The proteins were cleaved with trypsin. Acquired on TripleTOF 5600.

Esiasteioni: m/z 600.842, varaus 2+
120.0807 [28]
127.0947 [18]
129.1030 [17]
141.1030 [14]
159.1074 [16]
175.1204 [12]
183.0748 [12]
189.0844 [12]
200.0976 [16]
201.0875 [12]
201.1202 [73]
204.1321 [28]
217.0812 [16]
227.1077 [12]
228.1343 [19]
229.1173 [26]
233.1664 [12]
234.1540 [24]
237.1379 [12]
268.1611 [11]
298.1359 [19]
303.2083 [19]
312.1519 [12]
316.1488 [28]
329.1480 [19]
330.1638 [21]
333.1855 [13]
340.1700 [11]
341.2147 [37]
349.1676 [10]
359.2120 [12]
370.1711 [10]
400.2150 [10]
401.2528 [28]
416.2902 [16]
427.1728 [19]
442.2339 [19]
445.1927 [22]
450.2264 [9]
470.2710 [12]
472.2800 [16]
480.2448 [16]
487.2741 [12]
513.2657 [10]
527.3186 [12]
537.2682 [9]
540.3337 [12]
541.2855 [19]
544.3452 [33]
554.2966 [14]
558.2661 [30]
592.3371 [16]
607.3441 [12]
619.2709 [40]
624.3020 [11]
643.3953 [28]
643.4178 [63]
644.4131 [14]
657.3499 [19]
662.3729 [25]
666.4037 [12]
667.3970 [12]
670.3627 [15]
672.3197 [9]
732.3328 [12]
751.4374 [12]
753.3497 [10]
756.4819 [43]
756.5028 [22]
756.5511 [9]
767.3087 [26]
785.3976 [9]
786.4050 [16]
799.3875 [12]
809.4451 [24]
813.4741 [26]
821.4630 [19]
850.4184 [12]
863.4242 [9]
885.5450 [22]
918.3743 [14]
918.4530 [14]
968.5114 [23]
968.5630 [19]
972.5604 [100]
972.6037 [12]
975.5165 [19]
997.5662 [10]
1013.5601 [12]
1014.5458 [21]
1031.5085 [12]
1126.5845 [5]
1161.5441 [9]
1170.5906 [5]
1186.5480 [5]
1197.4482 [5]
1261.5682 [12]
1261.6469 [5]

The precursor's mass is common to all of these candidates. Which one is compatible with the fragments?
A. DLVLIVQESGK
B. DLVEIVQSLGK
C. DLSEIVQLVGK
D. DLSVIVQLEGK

Answer: C (DLSEIVQLVGK). b and y ions matched: 4 for A, 4 for B, 15 for C and 6 for D.

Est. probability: 99%
Annotation: y9 (972.5604), a2 (201.1202), y6 (643.4178), y5 (544.3452), b5 (558.2661), y2 (204.1321), b3 (316.1488), b2 (229.1173), b4 (445.1927), y7 (756.5028), y8 (885.5450), LSE internal (330.1638), b3-H2O (298.1359), b6 (657.3499), y3 (303.2083), y1-H2O (129.1030), y4 (416.2902), precursor-NH3²⁺ (592.3371), y5-NH3 (527.3186), b9 (997.5662), b7 (785.3976)